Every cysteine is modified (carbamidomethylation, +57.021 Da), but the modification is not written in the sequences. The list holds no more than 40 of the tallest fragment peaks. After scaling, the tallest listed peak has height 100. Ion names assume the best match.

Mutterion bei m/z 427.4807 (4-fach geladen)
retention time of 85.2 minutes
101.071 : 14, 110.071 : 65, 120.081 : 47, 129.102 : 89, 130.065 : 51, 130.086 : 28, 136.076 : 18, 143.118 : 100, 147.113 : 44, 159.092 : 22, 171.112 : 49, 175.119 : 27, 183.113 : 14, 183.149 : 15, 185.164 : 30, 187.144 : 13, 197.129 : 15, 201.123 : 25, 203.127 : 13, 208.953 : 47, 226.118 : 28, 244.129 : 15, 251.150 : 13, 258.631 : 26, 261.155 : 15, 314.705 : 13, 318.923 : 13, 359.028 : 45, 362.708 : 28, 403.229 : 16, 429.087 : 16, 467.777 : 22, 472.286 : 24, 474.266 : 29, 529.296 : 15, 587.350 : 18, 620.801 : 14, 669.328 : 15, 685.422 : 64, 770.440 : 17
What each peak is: 129.10: y(1)-H2O; 110.07: imm. H; 147.11: y(1); 474.27: y(5); 226.12: b(2)-H2O; 362.71: y(7)(2+); 130.09: y(1)-NH3; 467.78: y(9)(2+); 159.09: imm. W; 587.35: y(6); 403.23: y(4); 261.16: y(2); 244.13: b(2); 101.07: imm. Q
Interpretation: DKNWQTPLHIAAANK
Confidence: secure, 99%
Formula: C76H119N23O22 | Monoisotopic mass: 1705.8900 Da | Backbone bonds with an ion: 8 of 14 | Protein match: Serine/threonine-protein phosphatase 6 regulatory ankyrin repeat subunit A (ANKRD28, O15084) | Position in protein: 104-118 | Organism: Homo sapiens | Neutral mass: 1705.894 Da | Order taken from the database: D1-K2, N3-T6, P7-L8

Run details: The analysed material came from Homo sapiens. The sample: strain: primary erythroid progenitor (CFU-E) cells; material: whole cell lysate; clinical group: healthy donor; treatment: unstimulated, growth factor deprived; method: label-free LC-MS/MS, Q Exactive. The peptides come from proteins digested with trypsin. Fragmentation type: HCD.